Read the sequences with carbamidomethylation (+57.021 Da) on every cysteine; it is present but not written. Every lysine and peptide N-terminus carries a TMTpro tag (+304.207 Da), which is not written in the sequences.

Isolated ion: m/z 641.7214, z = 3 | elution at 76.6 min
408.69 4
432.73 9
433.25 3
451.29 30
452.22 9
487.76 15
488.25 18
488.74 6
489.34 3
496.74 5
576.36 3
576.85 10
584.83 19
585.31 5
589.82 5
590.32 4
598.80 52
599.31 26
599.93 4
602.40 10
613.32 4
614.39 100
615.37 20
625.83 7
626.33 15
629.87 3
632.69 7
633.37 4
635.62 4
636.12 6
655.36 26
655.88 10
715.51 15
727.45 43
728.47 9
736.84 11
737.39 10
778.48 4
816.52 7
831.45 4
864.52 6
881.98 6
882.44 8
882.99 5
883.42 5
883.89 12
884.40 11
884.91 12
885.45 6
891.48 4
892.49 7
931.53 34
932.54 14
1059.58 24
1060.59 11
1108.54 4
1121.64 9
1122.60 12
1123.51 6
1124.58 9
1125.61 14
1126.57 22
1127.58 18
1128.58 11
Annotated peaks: y4^2 = 432.73, y1 = 451.29, y1 M+1 = 452.22, y5^2 = 496.74, b8-H2O^2 = 589.82, b8^2 = 598.80, b3 = 602.40, y2 = 614.39, y2 M+1 = 615.37, b9^2 = 655.36, b4 = 715.51, y3 = 727.45, y3 M+1 = 728.47, b10^2 = 736.84, b5 = 816.52, y4 = 864.52, b6 = 931.53, b6 M+1 = 932.54, b7 = 1059.58, b7 M+1 = 1060.59
Peptide candidates:
- ALLLTDQHLYK, confident, 99%
Modifications: only the fixed ones | Calculated monoisotopic mass: 1922.1486 Da | Bonds covered: 8 of 10 | Protein match: Unconventional myosin-Ig (MYO1G, B0I1T2) | Taxon: Homo sapiens | Observed mass: 1922.142 Da

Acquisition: Species sampled: Homo sapiens. Ramos cells treated with competitors (50 µM, 3 h) then alkyne probes (10 µM, 1 h); lysate click-conjugated to biotin-azide, streptavidin-enriched, on-bead trypsin digest, TMT labelled, fractionated; C18 nanoLC, Orbitrap MS3-based TMT quantification. Sample conditions: strain: Ramos; material: cells; extract: streptavidin enrichment of probe-labelled proteins (protein-directed ABPP); method: TMT multiplex, MS3, Orbitrap; multiplexed conditions: DMSO or competitors FWG-1A, FWG-1B, FWG-2A, FWG-2B (50 µM, 3 h) followed by alkyne probes FWG-3A, FWG-3B, FWG-4A, FWG-4B (10 µM, 1 h); fraction: 09. The sample was digested using trypsin. These are CID spectra. Fragments were measured at unit resolution, so match them within 0.5 m/z.